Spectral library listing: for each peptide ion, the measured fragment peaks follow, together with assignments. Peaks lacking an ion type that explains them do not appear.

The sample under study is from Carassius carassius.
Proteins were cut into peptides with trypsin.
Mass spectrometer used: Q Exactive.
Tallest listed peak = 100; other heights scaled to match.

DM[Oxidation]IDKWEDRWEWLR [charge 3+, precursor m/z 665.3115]
159.091 2 immonium W
175.119 13 y(1)
199.071 3 b(2)-CH4SO
263.069 11 b(2)
474.276 9 y(3)
595.292 5 y(8)^2
603.320 3 y(4)
643.978 3 precursor-CH4SO^3
789.400 10 y(5)
801.383 10 y(11)-NH3^2
945.499 25 y(6)
1060.528 24 y(7)
1375.657 53 y(9)
1503.750 81 y(10)
1618.765 100 y(11)
1731.861 81 y(12)
1814.898 40 y(13)-CH4SO
1993.920 58 precursor
Assignment confidence: 0.99

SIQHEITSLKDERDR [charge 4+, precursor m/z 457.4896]
173.128 67 a(2)
175.119 24 y(1)
201.123 6 b(2)
223.628 4 y(3)^2
279.144 19 y(4)-H2O^2
345.659 4 y(5)^2
500.260 8 y(12)^3
560.792 5 b(10)-NH3^2
575.289 100 y(4)
595.286 10 b(5)
626.827 6 b(11)^2
672.346 10 y(11)-H2O^2
1018.525 39 y(8)
1119.578 55 y(9)
1361.692 42 y(11)
1608.801 95 y(13)-H2O
Assignment confidence: 0.99